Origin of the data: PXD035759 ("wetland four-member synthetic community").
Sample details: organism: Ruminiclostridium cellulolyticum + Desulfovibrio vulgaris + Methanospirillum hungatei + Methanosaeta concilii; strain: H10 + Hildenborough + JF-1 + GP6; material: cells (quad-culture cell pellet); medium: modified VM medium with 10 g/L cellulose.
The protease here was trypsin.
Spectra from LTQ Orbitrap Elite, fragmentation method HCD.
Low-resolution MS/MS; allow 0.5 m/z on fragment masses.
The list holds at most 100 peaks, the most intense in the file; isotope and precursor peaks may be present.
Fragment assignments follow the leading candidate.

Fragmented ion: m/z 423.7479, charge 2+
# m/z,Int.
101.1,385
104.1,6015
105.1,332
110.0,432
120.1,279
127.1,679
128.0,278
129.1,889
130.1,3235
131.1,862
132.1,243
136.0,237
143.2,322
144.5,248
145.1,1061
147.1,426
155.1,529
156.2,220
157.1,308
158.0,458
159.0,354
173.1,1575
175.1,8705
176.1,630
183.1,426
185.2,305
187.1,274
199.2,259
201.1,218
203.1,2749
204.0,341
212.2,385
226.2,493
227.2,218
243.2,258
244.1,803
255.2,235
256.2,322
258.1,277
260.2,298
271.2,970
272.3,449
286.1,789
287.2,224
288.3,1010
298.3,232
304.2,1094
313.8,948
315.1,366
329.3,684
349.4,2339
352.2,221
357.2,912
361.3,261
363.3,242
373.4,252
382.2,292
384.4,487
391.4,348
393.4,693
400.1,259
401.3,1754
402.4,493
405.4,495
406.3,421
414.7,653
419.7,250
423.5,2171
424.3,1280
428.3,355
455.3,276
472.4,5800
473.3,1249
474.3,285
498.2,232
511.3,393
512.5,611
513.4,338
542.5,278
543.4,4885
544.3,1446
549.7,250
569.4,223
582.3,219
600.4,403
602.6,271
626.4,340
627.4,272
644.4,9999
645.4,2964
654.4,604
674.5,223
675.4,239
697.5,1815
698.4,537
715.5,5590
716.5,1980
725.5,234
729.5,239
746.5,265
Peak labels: 644.4 y6; 175.1 y1 or a2; 472.4 y4; 715.5 y7; 543.4 y5; 645.4 y6 M+1; 203.1 b2; 349.4 y7-H2O^2+; 716.5 y7 M+1; 697.5 y7-H2O; 401.3 y3; 544.3 y5 M+1; 473.3 y4 M+1; 304.2 b3; 288.3 y2; 271.2 y2-NH3; 313.8 y6-H2O^2+; 357.2 b4-H2O; 286.1 b3-H2O; 654.4 b7-H2O; 402.4 y3 M+1; 428.3 b5-H2O; 626.4 y6-H2O; 157.1 y1-H2O; 185.2 b2-H2O; 455.3 y4-NH3
Top candidate: MATAAILR, probability 99%
Monoisotopic mass: 845.4793 Da; Matched intensity: 60%; Bond coverage: 6 of 7; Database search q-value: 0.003; From protein: Amidohydrolase (Ccel_0798, B8I819); Taxon: Ruminiclostridium cellulolyticum; Observed mass: 845.481 Da; Stretches of unproven order: L7-R8